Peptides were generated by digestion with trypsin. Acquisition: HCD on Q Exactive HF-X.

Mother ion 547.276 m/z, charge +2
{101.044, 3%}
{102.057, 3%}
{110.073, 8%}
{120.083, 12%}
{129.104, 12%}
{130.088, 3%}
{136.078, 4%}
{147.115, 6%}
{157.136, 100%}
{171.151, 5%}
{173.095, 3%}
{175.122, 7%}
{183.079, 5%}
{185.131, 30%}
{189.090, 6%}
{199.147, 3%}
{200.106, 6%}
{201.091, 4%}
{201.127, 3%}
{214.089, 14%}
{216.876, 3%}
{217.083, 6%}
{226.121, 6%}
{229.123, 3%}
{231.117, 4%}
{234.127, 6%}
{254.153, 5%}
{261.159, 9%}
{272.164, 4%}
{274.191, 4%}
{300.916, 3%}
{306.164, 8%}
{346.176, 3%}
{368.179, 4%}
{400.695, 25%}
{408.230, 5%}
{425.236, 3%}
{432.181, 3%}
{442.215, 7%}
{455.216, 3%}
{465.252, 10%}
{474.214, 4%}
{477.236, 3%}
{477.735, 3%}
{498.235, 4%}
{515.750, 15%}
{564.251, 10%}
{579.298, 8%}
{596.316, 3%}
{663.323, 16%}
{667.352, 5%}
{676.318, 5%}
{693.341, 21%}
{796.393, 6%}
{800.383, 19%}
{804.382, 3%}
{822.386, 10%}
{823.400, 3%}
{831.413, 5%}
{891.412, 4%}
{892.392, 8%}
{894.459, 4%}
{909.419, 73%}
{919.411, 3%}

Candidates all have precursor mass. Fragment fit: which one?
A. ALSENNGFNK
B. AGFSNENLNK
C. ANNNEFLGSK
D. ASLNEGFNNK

A

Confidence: very strong, 99%
Assigned peaks: 102.057 is Imm-E | 120.083 is Imm-F | 129.104 is y1-H2O | 130.088 is y1-NH3 | 147.115 is y1 | 157.136 is a2 | 185.131 is b2 | 189.090 is int SE-CO | 201.127 is int LS | 217.083 is int SE | 254.153 is b3-H2O | 261.159 is y2 | 272.164 is b3 | 408.230 is y3 | 455.216 is y8++ | 465.252 is y4 | 579.298 is y5 | 676.318 is y6-NH3 | 693.341 is y6 | 804.382 is y7-H2O | 822.386 is y7 | 891.412 is y8-H2O | 892.392 is y8-NH3 | 909.419 is y8